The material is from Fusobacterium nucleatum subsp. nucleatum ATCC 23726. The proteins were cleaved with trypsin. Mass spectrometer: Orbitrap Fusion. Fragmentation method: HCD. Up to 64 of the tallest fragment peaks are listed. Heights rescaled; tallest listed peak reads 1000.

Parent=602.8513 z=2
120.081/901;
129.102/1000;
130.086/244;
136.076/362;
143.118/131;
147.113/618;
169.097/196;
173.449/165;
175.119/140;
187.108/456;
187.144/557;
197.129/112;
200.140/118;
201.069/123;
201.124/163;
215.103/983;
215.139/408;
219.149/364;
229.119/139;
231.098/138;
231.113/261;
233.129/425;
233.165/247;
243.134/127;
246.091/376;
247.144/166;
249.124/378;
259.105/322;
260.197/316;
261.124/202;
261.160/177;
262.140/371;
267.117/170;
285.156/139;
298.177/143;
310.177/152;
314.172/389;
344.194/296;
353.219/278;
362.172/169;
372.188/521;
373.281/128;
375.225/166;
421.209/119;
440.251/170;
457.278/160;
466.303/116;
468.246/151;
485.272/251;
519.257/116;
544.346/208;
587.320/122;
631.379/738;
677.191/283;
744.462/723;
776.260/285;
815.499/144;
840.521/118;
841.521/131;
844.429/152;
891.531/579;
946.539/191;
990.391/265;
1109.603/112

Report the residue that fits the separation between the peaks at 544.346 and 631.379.
The gap equals 87.033 and corresponds to serine (S), which has a residue mass of 87.032.

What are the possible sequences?
VDVFLSGNIIK
Posterior probability: 0.99

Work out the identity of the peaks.
120.081 → imm F
129.102 → y1-H2O
130.086 → y1-NH3
147.113 → y1
187.108 → a2
215.103 → b2
259.105 → int. SGN
260.197 → y2
285.156 → int. GNI
314.172 → b3
362.172 → int. DVF
372.188 → int. LSGN
373.281 → y3
544.346 → y5
631.379 → y6
744.462 → y7
891.531 → y8